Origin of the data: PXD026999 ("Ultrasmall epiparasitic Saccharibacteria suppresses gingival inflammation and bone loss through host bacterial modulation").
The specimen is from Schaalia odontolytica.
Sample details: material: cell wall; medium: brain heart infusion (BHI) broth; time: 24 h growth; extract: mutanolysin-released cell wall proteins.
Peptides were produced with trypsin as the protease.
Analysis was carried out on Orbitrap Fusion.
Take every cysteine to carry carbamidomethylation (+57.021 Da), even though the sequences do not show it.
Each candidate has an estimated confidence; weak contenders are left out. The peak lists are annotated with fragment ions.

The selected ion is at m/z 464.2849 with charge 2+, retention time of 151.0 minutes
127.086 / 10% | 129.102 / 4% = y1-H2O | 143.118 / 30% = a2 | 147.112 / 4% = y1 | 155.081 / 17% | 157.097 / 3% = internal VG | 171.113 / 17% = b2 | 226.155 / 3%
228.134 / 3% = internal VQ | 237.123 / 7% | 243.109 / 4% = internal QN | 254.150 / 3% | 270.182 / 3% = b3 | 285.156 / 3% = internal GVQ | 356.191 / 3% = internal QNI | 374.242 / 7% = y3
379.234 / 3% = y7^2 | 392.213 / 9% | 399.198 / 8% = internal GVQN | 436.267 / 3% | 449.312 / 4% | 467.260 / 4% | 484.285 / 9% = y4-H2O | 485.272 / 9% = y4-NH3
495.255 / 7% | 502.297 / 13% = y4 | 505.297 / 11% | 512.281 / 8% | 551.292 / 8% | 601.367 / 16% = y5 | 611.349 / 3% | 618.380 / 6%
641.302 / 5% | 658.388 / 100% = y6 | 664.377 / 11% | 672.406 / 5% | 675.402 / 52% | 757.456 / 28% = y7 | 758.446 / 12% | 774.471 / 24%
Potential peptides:
#1 GLVGVQNIK, 99%
Mods: none
Theoretical neutral mass: 926.5549 Da
Bond coverage: 6 of 8
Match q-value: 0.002
Species: Schaalia odontolytica
Observed mass: 926.555 Da
Cleavage: one end was not made by the enzyme
Order not fixed by the main ion series: G1-L2, N7-I8